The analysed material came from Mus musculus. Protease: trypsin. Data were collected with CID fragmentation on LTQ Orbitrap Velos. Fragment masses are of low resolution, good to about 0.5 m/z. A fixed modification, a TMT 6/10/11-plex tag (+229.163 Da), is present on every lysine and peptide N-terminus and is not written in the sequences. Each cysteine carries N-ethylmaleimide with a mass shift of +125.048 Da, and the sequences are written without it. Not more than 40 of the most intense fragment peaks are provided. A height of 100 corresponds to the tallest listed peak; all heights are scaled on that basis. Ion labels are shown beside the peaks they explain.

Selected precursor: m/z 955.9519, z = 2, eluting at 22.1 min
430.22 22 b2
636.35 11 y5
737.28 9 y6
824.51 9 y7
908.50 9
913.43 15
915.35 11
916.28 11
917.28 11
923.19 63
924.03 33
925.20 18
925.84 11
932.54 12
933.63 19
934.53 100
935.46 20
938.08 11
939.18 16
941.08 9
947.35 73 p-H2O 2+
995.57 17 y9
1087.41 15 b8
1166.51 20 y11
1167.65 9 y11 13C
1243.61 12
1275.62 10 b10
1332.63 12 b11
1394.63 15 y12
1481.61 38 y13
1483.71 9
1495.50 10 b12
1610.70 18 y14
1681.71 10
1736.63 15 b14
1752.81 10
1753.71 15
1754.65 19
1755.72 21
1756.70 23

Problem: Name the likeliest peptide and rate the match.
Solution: AESCGNGNSTGYQIR
How sure: firm

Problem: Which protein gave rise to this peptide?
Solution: ATP-dependent DNA/RNA helicase DHX36 (Dhx36, Q8VHK9), residues 274 to 288.

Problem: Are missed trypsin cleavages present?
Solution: Count: 0.